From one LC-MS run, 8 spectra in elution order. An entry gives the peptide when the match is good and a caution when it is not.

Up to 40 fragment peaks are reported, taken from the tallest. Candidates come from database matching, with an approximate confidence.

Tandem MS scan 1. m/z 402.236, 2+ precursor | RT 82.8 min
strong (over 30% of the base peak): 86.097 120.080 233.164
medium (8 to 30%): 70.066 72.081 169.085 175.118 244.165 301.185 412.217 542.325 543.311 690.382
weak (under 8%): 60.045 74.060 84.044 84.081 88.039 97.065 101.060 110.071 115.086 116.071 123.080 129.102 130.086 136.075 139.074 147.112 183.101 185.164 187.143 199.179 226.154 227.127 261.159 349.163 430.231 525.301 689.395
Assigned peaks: 70.066 -> imm P | 84.081 -> imm K-NH3 | 86.097 -> imm L/I | 120.080 -> imm F | 129.102 -> y1-H2O | 130.086 -> y1-NH3 | 147.112 -> y1 | 226.154 -> y2-H2O | 233.164 -> a2 | 244.165 -> y2 | 261.159 -> b2 | 301.185 -> y3 | 412.217 -> y4-H2O | 430.231 -> y4 | 543.311 -> y5 | 690.382 -> y6
First choice: LFLQ[+0.9840]GPK (prob. 99%)
Modified residues: deamidation on Q4 | Formula: C39H62N8O10 | Monoisotopic mass: 802.4589 Da | Bond coverage: 6 of 6

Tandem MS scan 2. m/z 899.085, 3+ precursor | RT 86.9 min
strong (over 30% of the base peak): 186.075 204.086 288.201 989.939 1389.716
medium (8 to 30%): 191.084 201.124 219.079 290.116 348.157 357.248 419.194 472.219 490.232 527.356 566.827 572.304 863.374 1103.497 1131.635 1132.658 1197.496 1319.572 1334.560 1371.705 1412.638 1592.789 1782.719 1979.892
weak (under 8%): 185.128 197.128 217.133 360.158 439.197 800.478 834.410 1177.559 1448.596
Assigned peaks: 201.124 -> b2 | 288.201 -> y2 | 290.116 -> int. M[+15.9949]AA | 348.157 -> b3 | 419.194 -> b4 | 439.197 -> y3 | 472.219 -> b5-H2O | 490.232 -> b5 | 989.939 -> y17²⁺ | 1103.497 -> y20²⁺ | 1197.496 -> y10 | 1334.560 -> y11
First choice: SIM[+15.9949]AAAGVPVVEGYHGKDQSDQC[+47.9847]LR (prob. 40%)

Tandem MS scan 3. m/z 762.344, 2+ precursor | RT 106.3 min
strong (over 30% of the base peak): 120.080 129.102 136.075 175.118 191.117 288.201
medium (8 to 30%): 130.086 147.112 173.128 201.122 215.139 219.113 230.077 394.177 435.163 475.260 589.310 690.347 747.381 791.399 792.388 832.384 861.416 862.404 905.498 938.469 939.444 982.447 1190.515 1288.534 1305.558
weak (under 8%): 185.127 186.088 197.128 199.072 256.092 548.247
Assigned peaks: 120.080 -> imm F | 175.118 -> y1 | 185.127 -> int. AL | 191.117 -> a2 | 219.113 -> b2 | 230.077 -> int. DN | 288.201 -> y2 | 747.381 -> y6 | 862.404 -> y7 | 1288.534 -> y11-NH3 | 1305.558 -> y11
First choice: AFDNDVDALC[+57.0215]N[+0.9840]LR (prob. 75%)

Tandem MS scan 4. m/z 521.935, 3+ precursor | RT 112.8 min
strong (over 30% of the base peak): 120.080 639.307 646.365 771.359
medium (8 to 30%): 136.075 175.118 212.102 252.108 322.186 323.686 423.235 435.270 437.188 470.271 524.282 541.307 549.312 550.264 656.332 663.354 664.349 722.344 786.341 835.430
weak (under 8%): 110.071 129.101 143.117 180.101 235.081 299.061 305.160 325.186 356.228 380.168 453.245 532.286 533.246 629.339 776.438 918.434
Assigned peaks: 120.080 -> imm F | 175.118 -> y1 | 212.102 -> int. PN | 305.160 -> y2-NH3 | 322.186 -> y2 | 323.686 -> y5²⁺ | 325.186 -> int. PNL | 356.228 -> b3 | 435.270 -> y3 | 453.245 -> b4-NH3 | 470.271 -> b4 | 524.282 -> b5-NH3 | 532.286 -> y4-NH3 | 541.307 -> b5 | 549.312 -> y4 | 629.339 -> y5-NH3 | 639.307 -> b6-NH3 | 646.365 -> y5 | 656.332 -> b6 | 771.359 -> b7 | 918.434 -> b8
First choice: K[+14.0157]VNNADDFPNLFR (prob. 85%)
Modified residues: methylation on K1 | Formula: C70H106N20O21 | Monoisotopic mass: 1562.7841 Da | Bond coverage: 10 of 12

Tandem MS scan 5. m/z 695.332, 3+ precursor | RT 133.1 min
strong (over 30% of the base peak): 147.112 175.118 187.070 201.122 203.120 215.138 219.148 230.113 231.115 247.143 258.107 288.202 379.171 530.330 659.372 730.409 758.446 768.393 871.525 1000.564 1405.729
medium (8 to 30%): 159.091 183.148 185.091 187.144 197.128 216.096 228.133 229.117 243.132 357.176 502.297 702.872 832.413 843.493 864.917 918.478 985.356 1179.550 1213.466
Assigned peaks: 175.118 -> y1 | 187.070 -> b2 | 201.122 -> int. VE-CO | 215.138 -> int. EL-CO | 228.133 -> int. VQ | 229.117 -> int. VE | 230.113 -> a3 | 243.132 -> int. EL | 258.107 -> b3 | 288.202 -> y2 | 357.176 -> b4 | 530.330 -> y4 | 659.372 -> y5 | 758.446 -> y6 | 871.525 -> y7 | 985.356 -> b9 | 1000.564 -> y8 | 1213.466 -> b11
First choice: ADAVQDSEM[+15.9949]VELVELEIR with a sodium ion in place of a proton (+21.982 Da); the site is not settled (prob. 90%)

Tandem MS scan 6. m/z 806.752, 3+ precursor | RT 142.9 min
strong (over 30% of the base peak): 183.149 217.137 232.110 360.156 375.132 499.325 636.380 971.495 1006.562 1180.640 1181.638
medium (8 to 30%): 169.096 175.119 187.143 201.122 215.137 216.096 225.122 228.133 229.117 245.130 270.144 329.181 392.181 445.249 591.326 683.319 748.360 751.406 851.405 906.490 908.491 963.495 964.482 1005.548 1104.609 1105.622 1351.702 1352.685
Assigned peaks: 169.096 -> int. PA | 201.122 -> y2-NH3 | 216.096 -> int. SQ | 217.137 -> a2 | 229.117 -> int. LD | 245.130 -> b2 | 329.181 -> int. SQI | 360.156 -> b3 | 392.181 -> int. DLY | 499.325 -> y5 | 591.326 -> y11²⁺ | 636.380 -> y6 | 683.319 -> int. PIGYN[+0.9840]H | 751.406 -> y7 | 851.405 -> b7 | 964.482 -> b8 | 971.495 -> y9 | 1181.638 -> y11
First choice: MLDLYSQISSVPIGYN[+0.9840]HPALAK (prob. 90%)
Modified residues: deamidation on N16 | Formula: C110H172N26O33S | Monoisotopic mass: 2417.2301 Da | Bond coverage: 9 of 21

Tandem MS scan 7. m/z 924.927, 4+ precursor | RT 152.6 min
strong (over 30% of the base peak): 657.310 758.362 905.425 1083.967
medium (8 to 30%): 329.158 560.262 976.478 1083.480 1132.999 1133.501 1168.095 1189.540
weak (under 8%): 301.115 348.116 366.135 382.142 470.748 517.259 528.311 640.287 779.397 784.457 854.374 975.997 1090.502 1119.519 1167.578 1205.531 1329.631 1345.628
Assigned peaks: 301.115 -> int. DNA | 329.158 -> y5²⁺ | 382.142 -> b3 | 560.262 -> y4 | 640.287 -> y5-NH3 | 657.310 -> y5 | 758.362 -> y6 | 854.374 -> b15²⁺ | 905.425 -> y7 | 976.478 -> y8 | 1083.967 -> b20²⁺ | 1090.502 -> y9 | 1133.501 -> b21²⁺ | 1205.531 -> y10
First choice: M[+15.9949]SFASNLN[+0.9840]HYGMTHVASVSDVLLDNAFTPPC[+57.0215]QR (prob. 30%); or M[+15.9949]SFASN[+0.9840]LNHYGMTHVASVSDVLLDNAFTPPC[+57.0215]QR (prob. 30%); or MSFASN[+0.9840]LNHYGM[+15.9949]THVASVSDVLLDNAFTPPC[+57.0215]QR (prob. 10%); or M[+15.9949]SFASNLNHYGMTHVASVSDVLLDNAFTPPC[+57.0215]QR via the M+1 peak (prob. 5%)

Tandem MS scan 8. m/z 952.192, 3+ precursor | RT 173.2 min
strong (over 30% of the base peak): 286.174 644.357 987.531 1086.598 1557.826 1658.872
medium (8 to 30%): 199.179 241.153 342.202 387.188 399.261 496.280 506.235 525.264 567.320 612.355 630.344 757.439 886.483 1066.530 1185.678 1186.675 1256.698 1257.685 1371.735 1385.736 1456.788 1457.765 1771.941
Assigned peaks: 286.174 -> b3 | 342.202 -> int. LLD | 387.188 -> y3-H2O | 399.261 -> b4 | 496.280 -> b5-H2O | 644.357 -> y5 | 757.439 -> y6 | 886.483 -> y7 | 987.531 -> y8 | 1086.598 -> y9 | 1185.678 -> y10 | 1186.675 -> y10 13C | 1256.698 -> y11 | 1385.736 -> y12 | 1456.788 -> y13 | 1557.826 -> y14 | 1658.872 -> y15 | 1771.941 -> y16
First choice: TALLDAAGVASLLTTAEAVVTEIPK[+14.0157]EEK (prob. 70%); or TALLDAAGVASLLTTAEAVVTEIPKE[+14.0157]EK (prob. 5%); or TALLDAAGVASLLTTAEAVVTEIPKEE[+14.0157]K (prob. 5%)

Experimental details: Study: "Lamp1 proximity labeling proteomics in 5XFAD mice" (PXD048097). The sample comes from Mus musculus. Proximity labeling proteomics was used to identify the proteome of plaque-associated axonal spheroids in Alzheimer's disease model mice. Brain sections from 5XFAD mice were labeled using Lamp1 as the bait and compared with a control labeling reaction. Digestion: trypsin. Precursors were fragmented using HCD; instrument: Q Exactive.